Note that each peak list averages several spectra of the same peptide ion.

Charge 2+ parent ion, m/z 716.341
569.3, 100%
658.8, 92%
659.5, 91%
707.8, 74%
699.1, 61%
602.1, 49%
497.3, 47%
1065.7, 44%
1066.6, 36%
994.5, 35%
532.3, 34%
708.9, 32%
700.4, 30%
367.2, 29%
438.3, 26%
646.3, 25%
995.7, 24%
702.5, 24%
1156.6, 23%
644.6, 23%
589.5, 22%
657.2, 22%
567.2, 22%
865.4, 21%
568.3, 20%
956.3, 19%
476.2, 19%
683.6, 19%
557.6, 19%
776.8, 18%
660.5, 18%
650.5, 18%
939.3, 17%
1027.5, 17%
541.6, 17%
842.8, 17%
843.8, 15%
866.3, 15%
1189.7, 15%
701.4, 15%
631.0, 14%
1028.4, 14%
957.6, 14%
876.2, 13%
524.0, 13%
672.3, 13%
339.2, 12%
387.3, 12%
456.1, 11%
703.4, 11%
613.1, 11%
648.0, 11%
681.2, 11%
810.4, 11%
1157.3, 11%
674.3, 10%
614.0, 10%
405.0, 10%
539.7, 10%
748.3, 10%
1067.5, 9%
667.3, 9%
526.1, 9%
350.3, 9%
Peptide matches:
1. DGGHAEYLLAEEK - very strong, 99%
PTMs: none
Formula: C62H94N16O23
Theoretical neutral mass: 1430.6678 Da
Protein: Uncharacterized zinc-type alcohol dehydrogenase-like protein YphC (yphC, P77360)
Residues: 127-139
Residues the ladder does not order: E12-K13
Peaks accounted for: 476.2 is y4; 589.5 is y5; 702.5 is y6; 865.4 is y7; 994.5 is y8; 1065.7 is y9; 602.1 is y10++; 658.8 is y12++; 367.2 is b4; 438.3 is b5; 567.2 is b6; 1027.5 is b10; 1156.6 is b11; 387.3 is y3-H2O; 339.2 is a4; 707.8 is precursor-H2O++; 703.4 is y6 13C; 1028.4 is b10 13C; 1066.6 is y9 13C

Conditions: Sample organism: Escherichia coli. These are CID spectra. Fragment tolerance: 0.5 m/z.